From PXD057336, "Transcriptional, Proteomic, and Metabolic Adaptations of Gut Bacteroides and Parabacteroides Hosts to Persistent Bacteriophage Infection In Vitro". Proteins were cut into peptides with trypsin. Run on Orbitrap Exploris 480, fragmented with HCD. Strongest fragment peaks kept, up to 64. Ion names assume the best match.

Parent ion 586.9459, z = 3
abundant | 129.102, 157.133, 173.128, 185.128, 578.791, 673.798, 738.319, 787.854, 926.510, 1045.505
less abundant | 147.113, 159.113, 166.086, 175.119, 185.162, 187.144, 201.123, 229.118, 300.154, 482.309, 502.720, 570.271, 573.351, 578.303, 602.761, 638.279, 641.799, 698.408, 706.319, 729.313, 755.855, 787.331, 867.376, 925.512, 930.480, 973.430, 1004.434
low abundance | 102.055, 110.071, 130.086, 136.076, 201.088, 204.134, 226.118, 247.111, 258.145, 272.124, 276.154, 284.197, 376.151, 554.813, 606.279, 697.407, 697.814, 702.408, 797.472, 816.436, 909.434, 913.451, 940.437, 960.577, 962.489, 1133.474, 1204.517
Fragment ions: 147.113 [y1 +K], 276.154 [y2 +E], 867.376 [y7], 1004.434 [y8 +H], 502.720 [y8++], 1133.474 [y9 +E], 1204.517 [y10 +A], 602.761 [y10++], 638.279 [y11++ +A], 673.798 [y12++ +A], 738.319 [y13++ +E], 787.854 [y14++ +V], 185.128 [b2 +AL], 284.197 [b3 +V], 129.102 [y1-H2O], 130.086 [y1-NH3], 258.145 [y2-H2O], 606.279 [y5-NH3], 940.437 [y8-CH4SO], 641.799 [y12-CH4SO++], 706.319 [y13-CH4SO++], 729.313 [y13-H2O++], 755.855 [y14-CH4SO++], 157.133 [a2], 173.128 [internal-SL-CO], 201.088 [internal-EA], 201.123 [internal-SL], 229.118 [internal-VE], 272.124 [internal-EAA], 300.154 [internal-VEA], 102.055 [immonium E], 110.071 [immonium H]
Candidate peptides:
1. ALVEAAAEHDESLM(ox)EK - 99%
Molecular formula: C73H119N19O29S
Error: +1.0 ppm
Share of listed intensity explained: 60%
Backbone bonds with an ion: 10 of 15
Neutral mass: 1757.816 Da
Order not fixed by the main ion series: A1-L2, D10-M14
Looks chimeric with: KDNNEWLVR/2 at m/z 587.31, with 175.119 [y1], 573.351 [y4], 787.331 [b6], 816.436 [y6], 930.480 [y7], 1045.505 [y8]